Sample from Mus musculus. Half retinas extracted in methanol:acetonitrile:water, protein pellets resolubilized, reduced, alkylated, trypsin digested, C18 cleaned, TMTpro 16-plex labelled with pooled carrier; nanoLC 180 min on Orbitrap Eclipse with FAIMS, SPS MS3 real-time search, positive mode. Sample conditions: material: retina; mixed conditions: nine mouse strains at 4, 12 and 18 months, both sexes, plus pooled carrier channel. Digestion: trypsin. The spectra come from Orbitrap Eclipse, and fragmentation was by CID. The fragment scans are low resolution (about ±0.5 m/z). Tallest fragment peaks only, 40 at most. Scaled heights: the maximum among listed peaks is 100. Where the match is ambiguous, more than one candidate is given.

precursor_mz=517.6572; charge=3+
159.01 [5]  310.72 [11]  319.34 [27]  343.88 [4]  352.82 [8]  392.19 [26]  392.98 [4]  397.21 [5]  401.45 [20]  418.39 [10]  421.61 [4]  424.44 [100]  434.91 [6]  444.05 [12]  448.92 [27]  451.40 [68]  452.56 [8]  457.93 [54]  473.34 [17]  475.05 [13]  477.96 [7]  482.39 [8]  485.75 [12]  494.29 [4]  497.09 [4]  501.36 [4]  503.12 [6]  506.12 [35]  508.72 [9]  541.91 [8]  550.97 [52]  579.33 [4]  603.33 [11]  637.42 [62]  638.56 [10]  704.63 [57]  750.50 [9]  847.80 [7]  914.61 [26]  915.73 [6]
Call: (tmtpro)-GLQTPIWK(tmtpro)
ID confidence: very high
Elemental formula: C61[13C]14H121N13[15N]4O17; Monoisotopic mass: 1549.9477 Da; Mass error: +1.3 ppm; Share of listed intensity explained: 79%; Taxon: Mus musculus
Annotated peaks:
- y1, 451.40
- y2, 637.42
- y2++, 319.34
- y3, 750.50
- y4, 847.80
- y4++, 424.44
- y5++, 475.05
- b3, 603.33
- b4, 704.63
- b4++, 352.82
- b5++, 401.45
- b6, 914.61
- b6++, 457.93
- b7++, 550.97
- b4-H2O++, 343.88
- b5-H2O++, 392.19
- b6-H2O++, 448.92
- b7-H2O++, 541.91
- W immonium, 159.01
- y1 M+1, 452.56
- y2 M+1, 638.56
- b6 M+1, 915.73